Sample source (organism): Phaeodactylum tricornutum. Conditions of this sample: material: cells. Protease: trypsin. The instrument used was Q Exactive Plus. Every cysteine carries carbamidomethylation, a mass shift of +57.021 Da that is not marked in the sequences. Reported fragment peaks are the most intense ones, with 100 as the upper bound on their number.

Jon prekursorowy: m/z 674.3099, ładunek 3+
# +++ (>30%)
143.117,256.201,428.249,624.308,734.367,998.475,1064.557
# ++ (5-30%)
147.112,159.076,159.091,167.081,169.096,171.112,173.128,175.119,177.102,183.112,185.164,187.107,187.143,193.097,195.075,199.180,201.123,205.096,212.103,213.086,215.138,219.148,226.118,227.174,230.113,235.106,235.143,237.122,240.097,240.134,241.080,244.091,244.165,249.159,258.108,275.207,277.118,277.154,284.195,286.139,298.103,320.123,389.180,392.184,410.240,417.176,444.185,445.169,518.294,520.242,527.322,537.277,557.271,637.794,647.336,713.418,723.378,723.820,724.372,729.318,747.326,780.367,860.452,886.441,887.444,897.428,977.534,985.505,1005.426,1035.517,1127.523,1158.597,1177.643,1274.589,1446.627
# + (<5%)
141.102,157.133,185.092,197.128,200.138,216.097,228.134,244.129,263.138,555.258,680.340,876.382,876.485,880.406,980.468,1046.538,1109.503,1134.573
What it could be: {"QEGFIGDFETYSENEKK": 0.99}
PTMs: none; Chemical formula: C89H129N21O33; Error: +0.8 ppm; Intensity explained: 30%; Cleavages seen: 12 of 16; Protein match: Small ribosomal subunit protein uS8c (rps8, A0T0J2); Residues: 41-57; Species: Phaeodactylum tricornutum; Residues whose order the peaks leave open: Q1-E2, G3-F4, G6-D7, N14-E15
Fragment assignments: y1 at 147.112 | y2 at 275.207 | y4 at 518.294 | y5 at 647.336 | y6 at 734.367 | y7 at 897.428 | y8 at 998.475 | y9 at 1127.523 | y10 at 1274.589 | y10 2+ at 637.794 | y12 at 1446.627 | y12 2+ at 723.820 | y13 2+ at 780.367 | b2 at 258.108 | b7 at 747.326 | y7-NH3 at 880.406 | y8-H2O at 980.468 | y9-H2O at 1109.503 | y9-H2O 2+ at 555.258 | b2-H2O at 240.097 | b2-NH3 at 241.080 | b3-NH3 at 298.103 | b4-H2O at 444.185 | b4-NH3 at 445.169 | b5-H2O at 557.271 | b7-H2O at 729.318 | b8-H2O at 876.382 | b9-H2O at 1005.426 | a2 at 230.113 | int(IGD) at 286.139 | int(GDF) at 320.123
Probably co-isolated: IYDVDKQTAVYVSFNTR, 3+, precursor 673.68. Ions: y1 at 175.119 | b2 at 277.154 | y4 at 537.277 | y5 at 624.308 | y6 at 723.378 | y7 at 886.441 | y8 at 985.505